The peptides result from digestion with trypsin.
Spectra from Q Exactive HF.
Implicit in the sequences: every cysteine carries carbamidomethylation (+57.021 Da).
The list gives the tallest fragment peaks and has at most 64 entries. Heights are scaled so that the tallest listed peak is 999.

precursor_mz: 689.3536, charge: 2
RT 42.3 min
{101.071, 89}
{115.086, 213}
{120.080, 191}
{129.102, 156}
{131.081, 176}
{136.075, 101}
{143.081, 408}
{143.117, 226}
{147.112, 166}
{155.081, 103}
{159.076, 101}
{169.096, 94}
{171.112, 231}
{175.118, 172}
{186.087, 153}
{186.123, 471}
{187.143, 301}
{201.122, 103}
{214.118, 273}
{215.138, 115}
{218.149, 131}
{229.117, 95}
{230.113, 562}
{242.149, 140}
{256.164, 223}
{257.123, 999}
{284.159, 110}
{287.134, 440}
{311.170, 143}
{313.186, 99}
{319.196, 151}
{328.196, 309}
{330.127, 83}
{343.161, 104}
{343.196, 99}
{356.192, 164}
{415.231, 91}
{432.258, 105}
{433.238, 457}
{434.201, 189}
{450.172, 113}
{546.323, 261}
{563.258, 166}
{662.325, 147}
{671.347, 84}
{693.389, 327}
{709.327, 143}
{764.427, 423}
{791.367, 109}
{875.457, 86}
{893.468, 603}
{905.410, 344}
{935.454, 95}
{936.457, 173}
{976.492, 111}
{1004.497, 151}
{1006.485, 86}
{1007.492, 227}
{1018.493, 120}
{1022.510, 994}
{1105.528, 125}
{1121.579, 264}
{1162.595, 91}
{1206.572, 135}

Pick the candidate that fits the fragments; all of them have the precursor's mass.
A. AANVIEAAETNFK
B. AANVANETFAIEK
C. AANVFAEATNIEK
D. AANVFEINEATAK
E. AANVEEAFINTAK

Candidate E. Matched b and y fragment ions: 6 for A, 6 for B, 7 for C, 9 for D and 13 for E.

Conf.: 99%
Peak assignments:
ion	m/z
a2	115.086
F immonium	120.080
y1-18	129.102
b2	143.081
y1	147.112
internal AN	186.087
internal NV-28	186.123
y2-17	201.122
internal NV	214.118
y2	218.149
internal VE	229.117
b3	257.123
internal NTA	287.134
y3	319.196
a4	328.196
internal EEA	330.127
internal NVE	343.161
b4	356.192
y4-18	415.231
y4	433.238
y5	546.323
y6	693.389
y7	764.427
y8-18	875.457
y8	893.468
y9-18	1004.497
y9	1022.510
y10	1121.579